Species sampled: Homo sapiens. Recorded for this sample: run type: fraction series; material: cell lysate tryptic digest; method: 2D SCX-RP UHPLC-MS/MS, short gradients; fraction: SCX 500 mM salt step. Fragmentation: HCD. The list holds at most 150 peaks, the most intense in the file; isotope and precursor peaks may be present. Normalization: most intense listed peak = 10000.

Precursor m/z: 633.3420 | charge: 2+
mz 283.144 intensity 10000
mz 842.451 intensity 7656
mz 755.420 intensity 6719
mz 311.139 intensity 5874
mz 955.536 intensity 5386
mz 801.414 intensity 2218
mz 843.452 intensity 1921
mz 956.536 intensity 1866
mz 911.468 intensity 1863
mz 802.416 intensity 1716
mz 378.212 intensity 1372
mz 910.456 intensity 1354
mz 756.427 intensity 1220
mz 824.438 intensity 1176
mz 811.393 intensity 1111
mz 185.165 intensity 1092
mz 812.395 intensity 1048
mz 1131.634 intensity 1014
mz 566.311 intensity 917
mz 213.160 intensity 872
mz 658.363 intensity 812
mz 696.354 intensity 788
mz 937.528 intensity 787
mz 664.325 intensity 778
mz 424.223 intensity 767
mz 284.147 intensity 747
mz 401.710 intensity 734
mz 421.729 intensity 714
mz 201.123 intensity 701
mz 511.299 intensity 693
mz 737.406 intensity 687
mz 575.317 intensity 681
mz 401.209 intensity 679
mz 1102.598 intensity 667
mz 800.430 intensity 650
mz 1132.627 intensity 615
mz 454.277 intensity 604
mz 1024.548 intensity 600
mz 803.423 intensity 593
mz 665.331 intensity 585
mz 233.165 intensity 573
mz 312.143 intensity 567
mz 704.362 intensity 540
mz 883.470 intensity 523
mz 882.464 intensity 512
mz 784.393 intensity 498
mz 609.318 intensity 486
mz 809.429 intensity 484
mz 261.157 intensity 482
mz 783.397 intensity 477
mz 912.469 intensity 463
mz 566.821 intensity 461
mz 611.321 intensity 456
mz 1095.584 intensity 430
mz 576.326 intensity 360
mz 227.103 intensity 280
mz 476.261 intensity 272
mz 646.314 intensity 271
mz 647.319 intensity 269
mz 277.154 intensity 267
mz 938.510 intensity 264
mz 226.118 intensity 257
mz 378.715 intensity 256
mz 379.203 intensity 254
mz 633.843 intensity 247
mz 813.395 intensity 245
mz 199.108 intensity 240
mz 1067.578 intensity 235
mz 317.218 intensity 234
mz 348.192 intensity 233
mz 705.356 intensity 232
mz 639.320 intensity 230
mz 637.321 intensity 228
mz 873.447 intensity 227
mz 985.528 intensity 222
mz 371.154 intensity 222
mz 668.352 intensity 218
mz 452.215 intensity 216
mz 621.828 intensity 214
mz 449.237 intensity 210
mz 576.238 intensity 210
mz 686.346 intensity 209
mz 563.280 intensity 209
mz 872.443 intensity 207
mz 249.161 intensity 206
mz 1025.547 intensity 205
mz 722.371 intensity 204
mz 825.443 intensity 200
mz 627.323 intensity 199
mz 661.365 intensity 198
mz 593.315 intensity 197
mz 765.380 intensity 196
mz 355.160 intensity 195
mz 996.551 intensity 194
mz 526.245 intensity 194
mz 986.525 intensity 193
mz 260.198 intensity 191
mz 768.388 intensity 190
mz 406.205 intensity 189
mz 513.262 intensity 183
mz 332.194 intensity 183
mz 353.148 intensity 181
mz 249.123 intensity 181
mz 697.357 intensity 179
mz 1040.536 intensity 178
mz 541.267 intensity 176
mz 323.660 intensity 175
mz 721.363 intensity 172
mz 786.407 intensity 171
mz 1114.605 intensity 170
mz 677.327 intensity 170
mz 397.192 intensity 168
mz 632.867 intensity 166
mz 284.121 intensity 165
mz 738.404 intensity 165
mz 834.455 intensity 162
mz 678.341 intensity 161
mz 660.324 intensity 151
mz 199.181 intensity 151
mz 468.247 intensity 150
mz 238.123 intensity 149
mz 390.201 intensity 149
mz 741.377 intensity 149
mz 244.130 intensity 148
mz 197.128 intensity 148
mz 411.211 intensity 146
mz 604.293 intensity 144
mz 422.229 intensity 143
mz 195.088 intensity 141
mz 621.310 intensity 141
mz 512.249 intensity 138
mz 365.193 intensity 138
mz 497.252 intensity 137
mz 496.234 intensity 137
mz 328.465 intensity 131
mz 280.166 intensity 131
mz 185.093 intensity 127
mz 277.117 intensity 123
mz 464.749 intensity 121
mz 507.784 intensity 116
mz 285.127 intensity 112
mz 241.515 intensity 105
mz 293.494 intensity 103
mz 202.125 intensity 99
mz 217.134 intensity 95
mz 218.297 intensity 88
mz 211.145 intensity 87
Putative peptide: YFISPFGHGLK [confident]
Calculated monoisotopic mass: 1264.6604 Da
Precursor mass error: +7.1 ppm
Cleavages seen: 9 of 10
Protein match: Septin-2 (SEPTIN2, Q15019)
Taxon: Homo sapiens
Order not fixed by the main ion series: L10-K11
Annotated peaks:
ion	m/z
int. SP	185.093
int. GH	195.088
int. IS	201.123
int. IS isotope	202.125
int. FI-28	233.165
y2	260.198
int. FI	261.157
a2	283.144
a2 isotope	284.147
b2	311.139
b2 isotope	312.143
y3	317.218
int. FIS	348.192
int. GHGL	365.193
y7(2+)	378.212
y7(2+) isotope	378.715
y8(2+)	421.729
y8(2+) isotope	422.229
b3	424.223
y4	454.277
y5	511.299
int. PFGHGL	609.318
y6	658.363
y7	755.420
y7 isotope	756.427
y8-18	824.438
y8-18 isotope	825.443
y8	842.451
y8 isotope	843.452
y9-18	937.528
y9-17	938.510
y9	955.536
y9 isotope	956.536
y10	1102.598